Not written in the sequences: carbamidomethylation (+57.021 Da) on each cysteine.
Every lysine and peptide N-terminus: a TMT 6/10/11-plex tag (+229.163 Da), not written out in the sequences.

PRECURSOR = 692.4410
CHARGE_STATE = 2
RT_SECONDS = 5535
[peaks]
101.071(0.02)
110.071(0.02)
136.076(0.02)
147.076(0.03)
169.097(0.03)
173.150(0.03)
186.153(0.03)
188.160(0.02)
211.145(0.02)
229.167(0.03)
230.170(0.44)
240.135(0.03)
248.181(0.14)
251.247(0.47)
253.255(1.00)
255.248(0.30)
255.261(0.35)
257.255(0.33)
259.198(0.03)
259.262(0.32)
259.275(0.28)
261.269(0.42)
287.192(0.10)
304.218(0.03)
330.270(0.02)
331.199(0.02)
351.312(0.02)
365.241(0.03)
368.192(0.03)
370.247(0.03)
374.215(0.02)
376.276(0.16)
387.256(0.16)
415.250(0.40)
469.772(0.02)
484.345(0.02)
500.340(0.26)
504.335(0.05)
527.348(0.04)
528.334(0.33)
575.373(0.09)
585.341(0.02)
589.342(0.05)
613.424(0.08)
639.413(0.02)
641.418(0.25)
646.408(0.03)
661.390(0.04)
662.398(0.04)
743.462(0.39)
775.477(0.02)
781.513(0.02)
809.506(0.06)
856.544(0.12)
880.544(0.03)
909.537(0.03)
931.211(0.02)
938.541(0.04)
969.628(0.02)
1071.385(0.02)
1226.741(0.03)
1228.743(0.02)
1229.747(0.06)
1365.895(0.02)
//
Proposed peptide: GQILPAAQK (very strong, 99%)
Modifications: only the fixed ones
Formula: C57[13C]8H112N14[15N]2O16
Monoisotopic mass: 1382.8651 Da
Precursor mass error: +1.7 ppm
Intensity explained: 41%
Cleavages seen: 8 of 8
Species: Mytilus galloprovincialis
Observed mass: 1382.867 Da
Order taken from the database: none
Identified fragments: Q immonium = 101.071, cleaved tag = 230.170, int PAA = 240.135, a1 = 259.198, b1 = 287.192, int PAAQ = 368.192, y1 = 376.276, a2 = 387.256, b2 = 415.250, a3 = 500.340, y2 = 504.335, b3 = 528.334, y3 = 575.373, a4 = 613.424, b4 = 641.418, y4 = 646.408, y5 = 743.462, a6 = 781.513, b6 = 809.506, y6 = 856.544, b7 = 880.544, y7 = 969.628

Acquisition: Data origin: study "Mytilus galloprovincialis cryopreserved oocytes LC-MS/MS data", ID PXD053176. Source organism: Mytilus galloprovincialis. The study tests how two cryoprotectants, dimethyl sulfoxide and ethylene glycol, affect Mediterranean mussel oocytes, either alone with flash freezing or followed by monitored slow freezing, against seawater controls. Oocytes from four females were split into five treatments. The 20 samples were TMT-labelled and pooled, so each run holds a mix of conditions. Conditions of this sample: material: oocytes; multiplexed conditions: seawater control, DMSO 1.5 M, ethylene glycol 1.5 M, each cryoprotectant with flash freezing or monitored slow freezing; fraction: 6. The sample was digested using trypsin. Which instrument? LTQ Orbitrap Elite.